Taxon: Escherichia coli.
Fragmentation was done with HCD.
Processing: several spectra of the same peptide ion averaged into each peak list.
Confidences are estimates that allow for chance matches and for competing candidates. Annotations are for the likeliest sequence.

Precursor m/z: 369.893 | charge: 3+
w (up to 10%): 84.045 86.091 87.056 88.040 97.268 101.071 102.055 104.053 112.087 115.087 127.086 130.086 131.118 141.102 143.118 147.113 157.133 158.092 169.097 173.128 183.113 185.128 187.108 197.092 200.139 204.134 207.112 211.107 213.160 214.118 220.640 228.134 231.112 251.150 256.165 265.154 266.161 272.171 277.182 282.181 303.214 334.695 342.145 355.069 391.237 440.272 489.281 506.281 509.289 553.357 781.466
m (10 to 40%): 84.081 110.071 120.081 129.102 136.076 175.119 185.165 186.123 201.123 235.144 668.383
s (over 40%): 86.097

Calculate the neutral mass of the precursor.
1106.657 Da; that is (m/z − 1.00728) times 3.

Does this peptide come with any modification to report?
Negative.

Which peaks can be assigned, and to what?
84.081: K-17 immonium, 86.097: L/I immonium, 87.056: N immonium, 88.040: D immonium, 110.071: H immonium, 112.087: R-17 immonium, 158.092: y1-17, 175.119: y1, 185.165: internal-VI-28, 186.123: internal-NV-28, 200.139: a2, 211.107: b2-17, 213.160: internal-VI, 214.118: internal-NV, 220.640: y3^2, 228.134: b2, 251.150: internal-LH, 266.161: internal-HK, 277.182: y4^2, 303.214: y2, 334.695: y5^2, 391.237: y6^2, 489.281: y8-17^2, 553.357: y4, 781.466: y6

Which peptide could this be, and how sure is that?
1. LNVIDLHKR	firm

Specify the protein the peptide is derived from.
Histidine/lysine/arginine/ornithine transport ATP-binding protein HisP (hisP, P07109), residues 6 to 14.

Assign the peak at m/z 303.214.
mz=303.214; ion=y2; description=the last 2 residues (KR), charge 1+

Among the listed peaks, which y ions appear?
y1, y2, y3, y4, y5 and y6.

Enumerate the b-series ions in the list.
b2.